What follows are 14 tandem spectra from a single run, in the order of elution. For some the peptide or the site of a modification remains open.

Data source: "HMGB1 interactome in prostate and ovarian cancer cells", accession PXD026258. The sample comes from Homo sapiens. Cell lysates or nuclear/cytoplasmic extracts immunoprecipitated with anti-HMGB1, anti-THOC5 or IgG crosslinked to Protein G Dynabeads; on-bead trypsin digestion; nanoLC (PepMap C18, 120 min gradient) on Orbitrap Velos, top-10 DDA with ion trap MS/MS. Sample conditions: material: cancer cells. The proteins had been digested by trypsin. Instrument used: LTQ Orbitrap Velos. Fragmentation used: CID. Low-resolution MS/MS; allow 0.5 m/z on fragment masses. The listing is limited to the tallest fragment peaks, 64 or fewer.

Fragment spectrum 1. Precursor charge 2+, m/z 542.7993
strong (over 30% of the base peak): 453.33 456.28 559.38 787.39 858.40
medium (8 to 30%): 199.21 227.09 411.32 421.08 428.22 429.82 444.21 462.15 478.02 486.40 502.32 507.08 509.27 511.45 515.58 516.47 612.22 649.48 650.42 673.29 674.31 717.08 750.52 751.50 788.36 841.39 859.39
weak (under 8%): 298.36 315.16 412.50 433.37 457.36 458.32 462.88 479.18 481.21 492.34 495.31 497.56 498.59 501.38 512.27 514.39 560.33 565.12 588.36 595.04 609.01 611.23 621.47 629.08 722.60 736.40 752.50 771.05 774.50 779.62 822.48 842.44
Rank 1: ILANNCPALR
Probability correct: 90%
Protein match: Large ribosomal subunit protein eL30 (RPL30, P62888)
Marked peaks: 199.21 [a2], 227.09 [b2], 429.82 [y8++], 456.28 [y4], 457.36 [y4 iso1], 486.40 [y9++], 509.27 [b5-NH3], 559.38 [y5], 560.33 [y5 iso1], 611.23 [b6-H2O], 612.22 [b6-NH3], 673.29 [y6], 674.31 [y6 iso1], 787.39 [y7], 788.36 [y7 iso1], 841.39 [y8-NH3], 842.44 [y8-NH3 iso1], 858.40 [y8], 859.39 [y8 iso1]

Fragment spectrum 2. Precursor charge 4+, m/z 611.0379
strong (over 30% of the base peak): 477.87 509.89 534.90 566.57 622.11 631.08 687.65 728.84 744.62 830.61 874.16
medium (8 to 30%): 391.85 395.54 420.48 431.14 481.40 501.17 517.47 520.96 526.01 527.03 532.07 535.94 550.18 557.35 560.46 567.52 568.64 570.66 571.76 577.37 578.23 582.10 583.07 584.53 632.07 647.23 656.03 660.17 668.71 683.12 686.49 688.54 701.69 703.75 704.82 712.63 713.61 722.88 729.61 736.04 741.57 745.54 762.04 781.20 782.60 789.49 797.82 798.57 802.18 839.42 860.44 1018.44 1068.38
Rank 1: TGVHHYSGN[+0.9840]NIELGTACGKYYR
Probability correct: 60%
Close rivals: TGVHHYSGNN[+0.9840]IELGTACGKYYR 30%
Protein match: Large ribosomal subunit protein eL30 (RPL30, P62888)
Marked peaks, assuming the first: 391.85 [b7++], 477.87 [b9++], 501.17 [y3], 509.89 [y9++], 532.07 [b5], 534.90 [b10++ or y14+++], 566.57 [y10++], 631.08 [y11++], 656.03 [b12++], 686.49 [y5], 687.65 [y12++], 728.84 [y19+++], 744.62 [y13++], 789.49 [y6], 830.61 [y15++], 839.42 [b8], 860.44 [y7], 874.16 [y16++], 1018.44 [y9], 1068.38 [b10]

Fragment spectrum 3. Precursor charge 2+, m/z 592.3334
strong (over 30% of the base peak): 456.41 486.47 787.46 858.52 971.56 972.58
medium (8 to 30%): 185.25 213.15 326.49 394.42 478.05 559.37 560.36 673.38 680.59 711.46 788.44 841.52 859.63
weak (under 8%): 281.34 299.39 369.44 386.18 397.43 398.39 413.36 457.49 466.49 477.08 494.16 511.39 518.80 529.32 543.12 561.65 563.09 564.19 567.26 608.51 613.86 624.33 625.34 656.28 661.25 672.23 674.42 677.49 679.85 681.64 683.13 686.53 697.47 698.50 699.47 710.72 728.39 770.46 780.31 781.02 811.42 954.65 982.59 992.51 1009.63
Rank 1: VILANNCPALR
Probability correct: 90%
Protein match: Large ribosomal subunit protein eL30 (RPL30, P62888)
Marked peaks: 185.25 [a2], 213.15 [b2], 326.49 [b3], 369.44 [a4], 394.42 [y7++], 397.43 [b4], 456.41 [y4], 457.49 [y4 iso1], 486.47 [y9++], 511.39 [b5], 559.37 [y5], 560.36 [y5 iso1], 625.34 [b6], 673.38 [y6], 674.42 [y6 iso1], 711.46 [b7-NH3], 728.39 [b7], 770.46 [y7-NH3], 787.46 [y7], 788.44 [y7 iso1], 841.52 [y8-NH3], 858.52 [y8], 859.63 [y8 iso1], 971.56 [y9], 972.58 [y9 iso1], 992.51 [b10-NH3], 1009.63 [b10]

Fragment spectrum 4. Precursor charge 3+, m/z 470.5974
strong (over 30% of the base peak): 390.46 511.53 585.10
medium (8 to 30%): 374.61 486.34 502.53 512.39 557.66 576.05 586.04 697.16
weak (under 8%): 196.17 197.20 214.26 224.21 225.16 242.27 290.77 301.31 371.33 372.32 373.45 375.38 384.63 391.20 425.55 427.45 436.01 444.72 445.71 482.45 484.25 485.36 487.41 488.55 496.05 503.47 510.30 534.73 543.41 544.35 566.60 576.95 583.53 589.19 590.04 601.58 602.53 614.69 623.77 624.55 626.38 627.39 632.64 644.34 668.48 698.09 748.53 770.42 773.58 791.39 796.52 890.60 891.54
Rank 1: QIFN(deam)GTFVKLNK
Probability correct: 98%
PTMs: deamidation on N4 | Precursor error: -0.8 ppm | Protein match: Large ribosomal subunit protein uL30 (RPL7, P18124)
Marked peaks: 371.33 [b3-H2O], 372.32 [b3-NH3], 374.61 [y3 or y6++], 390.46 [y10+++], 425.55 [y7++], 486.34 [b4-H2O], 502.53 [y4], 503.47 [y4 iso1], 511.53 [y9++], 543.41 [b5-H2O], 544.35 [b5-H2O iso1], 583.53 [y5-H2O], 585.10 [y10++], 601.58 [y5], 602.53 [y5 iso1], 748.53 [y6], 890.60 [b8-H2O]

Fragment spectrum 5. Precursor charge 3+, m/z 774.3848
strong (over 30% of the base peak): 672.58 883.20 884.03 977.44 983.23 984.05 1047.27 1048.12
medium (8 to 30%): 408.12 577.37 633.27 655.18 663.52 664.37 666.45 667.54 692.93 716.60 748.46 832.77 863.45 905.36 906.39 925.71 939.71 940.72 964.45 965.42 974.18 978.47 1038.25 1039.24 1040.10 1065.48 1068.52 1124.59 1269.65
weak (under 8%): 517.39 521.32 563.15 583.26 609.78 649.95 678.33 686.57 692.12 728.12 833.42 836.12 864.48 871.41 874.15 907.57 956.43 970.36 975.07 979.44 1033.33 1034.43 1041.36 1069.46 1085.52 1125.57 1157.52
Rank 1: QVQSLTCEVDALKGTN[+0.9840]ESLER
Probability correct: 75%
Close rivals: QVQSLTCEVDALKGTNESLER with an M+1 precursor 10%
Protein match: Vimentin (VIM, P08670)
Marked peaks, assuming the first: 609.78 [y11++], 633.27 [y5], 667.54 [y12++], 748.46 [y6], 832.77 [y15++], 871.41 [b8-H2O], 883.20 [y16++], 906.39 [y8], 907.57 [y8 iso1], 983.23 [y18++], 1034.43 [y9], 1047.27 [y19++], 1085.52 [b10-H2O], 1157.52 [b11-NH3], 1269.65 [b12-H2O]

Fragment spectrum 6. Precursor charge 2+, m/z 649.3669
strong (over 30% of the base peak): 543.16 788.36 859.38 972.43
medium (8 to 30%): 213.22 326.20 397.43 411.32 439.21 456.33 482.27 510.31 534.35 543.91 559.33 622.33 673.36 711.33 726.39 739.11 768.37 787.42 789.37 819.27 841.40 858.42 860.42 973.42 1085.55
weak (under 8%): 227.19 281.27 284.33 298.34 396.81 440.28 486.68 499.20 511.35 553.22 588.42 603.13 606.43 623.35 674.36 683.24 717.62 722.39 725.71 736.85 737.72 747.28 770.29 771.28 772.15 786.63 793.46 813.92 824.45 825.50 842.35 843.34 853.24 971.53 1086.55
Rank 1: LVILANN[+0.9840]CPALR
Probability correct: 70%
Close rivals: LVILAN[+0.9840]NCPALR 15%
Protein match: Large ribosomal subunit protein eL30 (RPL30, P62888)
Marked peaks, assuming the first: 213.22 [b2], 298.34 [a3], 326.20 [b3], 411.32 [a4], 439.21 [b4 or y4-NH3], 456.33 [y4], 482.27 [a5], 486.68 [y9++], 510.31 [b5], 511.35 [b5 iso1], 543.16 [y10++], 559.33 [y5], 606.43 [b6-H2O], 722.39 [b7-NH3], 770.29 [y7-H2O], 771.28 [y7-NH3], 788.36 [y7], 789.37 [y7 iso1], 824.45 [b8-H2O], 841.40 [y8-H2O], 859.38 [y8], 860.42 [y8 iso1], 972.43 [y9], 973.42 [y9 iso1], 1085.55 [y10], 1086.55 [y10 iso1]

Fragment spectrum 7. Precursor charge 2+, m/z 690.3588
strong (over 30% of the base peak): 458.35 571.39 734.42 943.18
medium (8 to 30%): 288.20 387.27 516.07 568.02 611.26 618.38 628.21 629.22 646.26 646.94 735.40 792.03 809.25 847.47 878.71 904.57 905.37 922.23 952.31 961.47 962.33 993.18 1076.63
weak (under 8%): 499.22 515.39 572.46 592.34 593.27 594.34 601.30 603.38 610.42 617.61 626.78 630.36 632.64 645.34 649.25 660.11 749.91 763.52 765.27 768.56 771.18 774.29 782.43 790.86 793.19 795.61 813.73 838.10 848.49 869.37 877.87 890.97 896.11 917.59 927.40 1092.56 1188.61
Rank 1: SSEDNLYLAVLR
Probability correct: 99%
PTMs: none | Precursor error: -4.5 ppm | Protein match: Isoform 4 of Plectin (PLEC, Q15149-4) | Cleavage: one end was not made by the enzyme
Marked peaks: 288.20 [y2], 387.27 [y3], 458.35 [y4], 516.07 [b5-NH3], 571.39 [y5], 572.46 [y5 iso1], 628.21 [b6-H2O], 629.22 [b6-NH3], 630.36 [b6-NH3 iso1], 646.26 [b6], 646.94 [y11++], 734.42 [y6], 735.40 [y6 iso1], 809.25 [b7], 847.47 [y7], 848.49 [y7 iso1], 961.47 [y8], 962.33 [y8 iso1], 1076.63 [y9], 1092.56 [b10]

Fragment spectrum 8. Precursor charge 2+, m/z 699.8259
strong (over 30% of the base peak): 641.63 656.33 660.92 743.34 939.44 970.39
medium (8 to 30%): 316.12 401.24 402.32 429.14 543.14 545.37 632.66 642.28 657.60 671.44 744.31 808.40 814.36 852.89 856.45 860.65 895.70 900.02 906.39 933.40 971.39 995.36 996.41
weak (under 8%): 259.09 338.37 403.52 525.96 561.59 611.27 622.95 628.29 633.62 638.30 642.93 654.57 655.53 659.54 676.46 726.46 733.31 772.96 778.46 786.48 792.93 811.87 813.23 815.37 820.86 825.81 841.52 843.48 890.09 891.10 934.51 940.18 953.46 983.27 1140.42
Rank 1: [+26.0157]-CEGINISGNFYR
Probability correct: 40%
Close rivals: none of these 60%
Marked peaks: 259.09 [b2], 316.12 [b3], 401.24 [a4], 429.14 [b4], 543.14 [b5], 628.29 [a6], 656.33 [y5 or b6], 743.34 [y6], 744.31 [y6 iso1], 856.45 [y7], 953.46 [y8-NH3], 970.39 [y8], 971.39 [y8 iso1]

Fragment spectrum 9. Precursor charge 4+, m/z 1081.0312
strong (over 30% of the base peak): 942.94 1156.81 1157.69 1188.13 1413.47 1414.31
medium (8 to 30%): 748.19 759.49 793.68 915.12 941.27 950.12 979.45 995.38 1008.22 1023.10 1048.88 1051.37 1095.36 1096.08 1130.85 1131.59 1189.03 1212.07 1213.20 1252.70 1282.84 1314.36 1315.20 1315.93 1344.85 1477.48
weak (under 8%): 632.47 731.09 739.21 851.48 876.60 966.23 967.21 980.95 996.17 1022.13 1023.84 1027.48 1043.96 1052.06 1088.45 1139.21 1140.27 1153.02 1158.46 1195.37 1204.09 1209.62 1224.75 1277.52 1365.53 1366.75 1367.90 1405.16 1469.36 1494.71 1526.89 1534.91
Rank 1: SNSWRQPPWLNQPTGFYASSSVQDFSRPPPQLVSTSNR with an M+2 precursor
Probability correct: 85%
Close rivals: none of these 15%
PTMs: none | Protein match: LIM domain only protein 7 (LMO7, Q8WWI1)
Marked peaks: 748.19 [b12++ or y21-H2O+++], 759.49 [b6 or y7-NH3], 793.68 [y14++], 915.12 [y16++], 942.94 [y26+++], 1008.22 [y18++], 1051.37 [y19++], 1095.36 [y20++], 1130.85 [y21++], 1153.02 [b20++], 1212.07 [y22++], 1252.70 [b10], 1314.36 [y24++], 1413.47 [y26++], 1477.48 [y27++], 1494.71 [b12]

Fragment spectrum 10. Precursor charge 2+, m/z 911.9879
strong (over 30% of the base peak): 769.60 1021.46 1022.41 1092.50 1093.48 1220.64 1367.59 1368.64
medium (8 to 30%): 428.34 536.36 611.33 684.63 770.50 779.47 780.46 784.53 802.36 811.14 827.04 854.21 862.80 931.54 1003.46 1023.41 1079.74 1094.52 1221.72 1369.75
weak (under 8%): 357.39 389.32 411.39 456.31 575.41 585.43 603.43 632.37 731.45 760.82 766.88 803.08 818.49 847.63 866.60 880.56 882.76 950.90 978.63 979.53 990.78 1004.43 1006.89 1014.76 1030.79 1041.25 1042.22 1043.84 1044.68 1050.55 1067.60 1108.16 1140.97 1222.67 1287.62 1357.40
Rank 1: VADGIFKAELNEFLTR
Probability correct: 99%
PTMs: none | Precursor error: -0.7 ppm | Protein match: Small ribosomal subunit protein uS3 (RPS3, P23396) | Cleavage: one end was not made by the enzyme
Marked peaks: 389.32 [y3], 456.31 [b5], 536.36 [y4], 611.33 [y10++], 684.63 [y11++], 731.45 [b7], 769.60 [y13++], 779.47 [y6], 780.46 [y6 iso1], 784.53 [b8-H2O], 802.36 [b8], 827.04 [y14++], 862.80 [y15++], 931.54 [b9], 1003.46 [y8-H2O], 1021.46 [y8], 1022.41 [y8 iso1], 1092.50 [y9], 1093.48 [y9 iso1], 1220.64 [y10], 1221.72 [y10 iso1], 1287.62 [b12], 1367.59 [y11], 1368.64 [y11 iso1]

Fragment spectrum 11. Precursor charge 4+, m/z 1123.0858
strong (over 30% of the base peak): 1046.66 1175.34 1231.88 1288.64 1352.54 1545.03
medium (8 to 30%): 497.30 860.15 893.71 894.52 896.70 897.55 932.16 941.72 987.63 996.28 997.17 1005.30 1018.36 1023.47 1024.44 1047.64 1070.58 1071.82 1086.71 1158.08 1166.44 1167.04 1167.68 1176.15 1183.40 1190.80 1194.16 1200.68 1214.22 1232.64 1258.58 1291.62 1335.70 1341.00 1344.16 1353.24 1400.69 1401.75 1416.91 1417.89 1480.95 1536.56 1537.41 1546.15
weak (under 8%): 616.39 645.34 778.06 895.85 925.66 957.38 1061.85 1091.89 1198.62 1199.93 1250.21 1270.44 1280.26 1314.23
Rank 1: LLQLKSEEMQTVQQEQLLQETQALQQSFLSEKDSLLQR with an M+1 precursor
Probability correct: 50%
Close rivals: LLQLKSEEMQTVQQEQLLQ(deam)ETQALQQSFLSEKDSLLQR 25%; none of these 25%
Marked peaks, assuming the first: 616.39 [y5], 893.71 [b15++], 896.70 [y15++], 932.16 [y16++], 941.72 [b8], 957.38 [b16++], 996.28 [y17++], 1046.66 [y18++], 1070.58 [b18++], 1175.34 [y20++], 1200.68 [b10], 1231.88 [y21++], 1288.64 [y22++], 1335.70 [y11], 1352.54 [y23++], 1400.69 [b12], 1401.75 [b12 iso1], 1416.91 [y24++], 1480.95 [y25++], 1545.03 [y26++]

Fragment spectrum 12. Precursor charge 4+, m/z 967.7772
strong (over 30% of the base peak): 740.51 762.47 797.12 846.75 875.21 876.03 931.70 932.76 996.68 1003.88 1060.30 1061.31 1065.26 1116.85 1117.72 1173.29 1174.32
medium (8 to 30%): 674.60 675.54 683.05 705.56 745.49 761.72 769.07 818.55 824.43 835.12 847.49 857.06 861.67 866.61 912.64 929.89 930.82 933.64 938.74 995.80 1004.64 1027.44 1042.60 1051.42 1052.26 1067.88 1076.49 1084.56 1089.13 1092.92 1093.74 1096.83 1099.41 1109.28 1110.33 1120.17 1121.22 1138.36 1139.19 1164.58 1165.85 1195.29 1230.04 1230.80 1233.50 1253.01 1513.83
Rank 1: AVDSPNIKAVDEAVILLQEIGVLDQREYLTTLGQR with an M+1 precursor
Probability correct: 75%
Close rivals: AVDSPN(deam)IKAVDEAVILLQEIGVLDQREYLTTLGQR 5%; none of these 20%
Protein match: ATP-dependent RNA helicase DHX30 (DHX30, Q7L2E3)
Marked peaks, assuming the first: 675.54 [y6], 683.05 [y11++], 705.56 [b14++], 740.51 [y12++], 797.12 [y13++], 818.55 [b16++], 846.75 [y14++], 875.21 [b17++], 931.70 [y16++], 1003.88 [b19++], 1027.44 [b28+++], 1060.30 [y18++ or b20++], 1065.26 [b29+++], 1116.85 [y19++], 1138.36 [b22++], 1165.85 [y31+++], 1173.29 [y20++], 1230.04 [y21++]

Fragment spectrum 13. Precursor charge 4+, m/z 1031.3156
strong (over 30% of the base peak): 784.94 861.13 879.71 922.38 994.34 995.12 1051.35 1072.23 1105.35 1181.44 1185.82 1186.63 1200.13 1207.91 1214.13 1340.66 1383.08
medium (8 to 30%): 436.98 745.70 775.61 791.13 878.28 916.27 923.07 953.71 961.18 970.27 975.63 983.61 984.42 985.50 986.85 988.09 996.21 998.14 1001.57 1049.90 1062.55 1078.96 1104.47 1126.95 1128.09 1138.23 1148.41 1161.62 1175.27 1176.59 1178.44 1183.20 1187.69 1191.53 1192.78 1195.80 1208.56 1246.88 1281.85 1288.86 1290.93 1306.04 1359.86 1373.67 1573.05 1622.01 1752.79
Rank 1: LGSLLPVLS(ph)PTSLPSPLPATLETPVPAFLKNQEFLQAR
Probability correct: 25%
Close rivals: LGSLLPVLSPTSLPS(ph)PLPATLETPVPAFLKNQEFLQAR 10%; LGS(ph)LLPVLSPTSLPSPLPATLETPVPAFLKNQEFLQAR 10%; none of these 55%
Marked peaks, assuming the first: 775.61 [b8-H2O], 791.13 [y21+++], 861.13 [y23+++], 879.71 [y15++], 922.38 [y25+++], 961.18 [b19++], 1051.35 [y18++], 1148.41 [y31+++], 1181.44 [y32+++], 1185.82 [y21++], 1214.13 [y33+++], 1246.88 [y10], 1290.93 [y23++], 1340.66 [b13-H2O], 1383.08 [y25++], 1573.05 [y29-H2O++], 1622.01 [b16-H2O], 1752.79 [b17]

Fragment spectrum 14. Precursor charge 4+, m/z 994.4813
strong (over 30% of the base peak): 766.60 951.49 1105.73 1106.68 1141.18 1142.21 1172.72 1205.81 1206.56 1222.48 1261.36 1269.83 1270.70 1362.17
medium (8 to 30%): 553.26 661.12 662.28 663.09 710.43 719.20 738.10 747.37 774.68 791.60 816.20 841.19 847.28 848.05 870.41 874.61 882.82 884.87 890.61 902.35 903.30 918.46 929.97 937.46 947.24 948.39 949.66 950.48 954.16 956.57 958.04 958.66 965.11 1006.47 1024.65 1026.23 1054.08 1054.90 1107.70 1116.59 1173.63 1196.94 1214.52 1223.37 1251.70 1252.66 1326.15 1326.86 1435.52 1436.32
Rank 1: TDLRFQSSAVM[+15.9949]ALQEACEAYLVGLFEDTNLCAIHAK with an M+1 precursor
Probability correct: 55%
Close rivals: TDLRFQSSAVM[+15.9949]ALQ[+0.9840]EACEAYLVGLFEDTNLCAIHAK 10%; TDLR[+0.9840]FQSSAVM[+15.9949]ALQEACEAYLVGLFEDTNLCAIHAK 5%; TDLRFQ[+0.9840]SSAVM[+15.9949]ALQEACEAYLVGLFEDTNLCAIHAK 5%; none of these 25%
Marked peaks, assuming the first: 553.26 [b10++], 662.28 [b12++], 738.10 [y7-NH3 or y13++], 847.28 [b15++], 848.05 [b7], 882.82 [b16++], 1054.08 [y19++], 1105.73 [y20++], 1141.18 [y21++], 1172.72 [b21++], 1205.81 [y22++], 1222.48 [b22++], 1269.83 [y23++], 1326.15 [y24++]